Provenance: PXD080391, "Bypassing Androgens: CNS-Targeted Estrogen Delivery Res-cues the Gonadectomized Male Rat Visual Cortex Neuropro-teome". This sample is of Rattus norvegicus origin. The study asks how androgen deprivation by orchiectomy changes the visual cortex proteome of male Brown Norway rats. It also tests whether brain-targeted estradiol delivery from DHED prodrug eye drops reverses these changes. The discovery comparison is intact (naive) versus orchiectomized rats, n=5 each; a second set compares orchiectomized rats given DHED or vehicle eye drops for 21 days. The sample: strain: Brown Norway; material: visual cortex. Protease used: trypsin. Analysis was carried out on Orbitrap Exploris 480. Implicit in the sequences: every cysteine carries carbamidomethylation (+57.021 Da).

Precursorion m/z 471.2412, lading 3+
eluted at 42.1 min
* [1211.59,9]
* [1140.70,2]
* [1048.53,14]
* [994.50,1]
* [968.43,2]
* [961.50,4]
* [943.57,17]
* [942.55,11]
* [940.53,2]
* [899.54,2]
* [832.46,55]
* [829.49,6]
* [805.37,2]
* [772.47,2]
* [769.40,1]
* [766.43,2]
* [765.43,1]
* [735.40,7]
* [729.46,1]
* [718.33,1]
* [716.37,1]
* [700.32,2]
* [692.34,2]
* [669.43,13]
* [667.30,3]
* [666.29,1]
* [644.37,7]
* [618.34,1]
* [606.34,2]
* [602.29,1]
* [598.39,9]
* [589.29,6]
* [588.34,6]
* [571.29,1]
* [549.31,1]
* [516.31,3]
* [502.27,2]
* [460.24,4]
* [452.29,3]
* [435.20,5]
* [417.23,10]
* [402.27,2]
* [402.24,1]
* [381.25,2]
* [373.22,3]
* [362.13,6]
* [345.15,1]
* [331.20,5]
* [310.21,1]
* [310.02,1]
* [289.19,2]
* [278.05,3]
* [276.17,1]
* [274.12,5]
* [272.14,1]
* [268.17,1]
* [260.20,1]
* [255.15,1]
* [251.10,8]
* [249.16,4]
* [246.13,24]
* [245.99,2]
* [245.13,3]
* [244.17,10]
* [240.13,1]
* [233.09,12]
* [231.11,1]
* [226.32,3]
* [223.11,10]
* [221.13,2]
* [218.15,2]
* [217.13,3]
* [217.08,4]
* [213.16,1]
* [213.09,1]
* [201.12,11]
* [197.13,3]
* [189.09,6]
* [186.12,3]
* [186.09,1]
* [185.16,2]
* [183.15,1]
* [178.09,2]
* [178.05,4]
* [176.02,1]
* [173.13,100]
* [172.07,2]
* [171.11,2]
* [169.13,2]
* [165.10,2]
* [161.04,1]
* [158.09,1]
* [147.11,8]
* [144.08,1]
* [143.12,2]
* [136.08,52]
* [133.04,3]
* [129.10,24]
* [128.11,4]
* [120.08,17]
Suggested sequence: SLYSEPFKESPK
Certainty: confident
PTMs: none; Monoisotopic mass: 1410.7031 Da; Protein's organism: Rattus norvegicus; Order taken from the database: S1-L2
Peak annotations: 147.11 [y(1)]; 244.17 [y(2)]; 331.20 [y(3)]; 460.24 [y(4)]; 588.34 [y(5)]; 735.40 [y(6)]; 832.46 [y(7)]; 961.50 [y(8)]; 1048.53 [y(9)]; 1211.59 [y(10)]; 201.12 [b(2)]; 129.10 [y(1)-H2O]; 173.13 [a(2)]; 189.09 [internal SE-CO]; 217.08 [internal SE]; 217.13 [internal PF-CO]; 223.11 [internal YS-CO]; 233.09 [internal YS-H2O]; 245.13 [internal PF]; 251.10 [internal YS]; 276.17 [internal FK]; 373.22 [internal PFK]; 502.27 [internal EPFK]; 120.08 [F immonium]; 136.08 [Y immonium]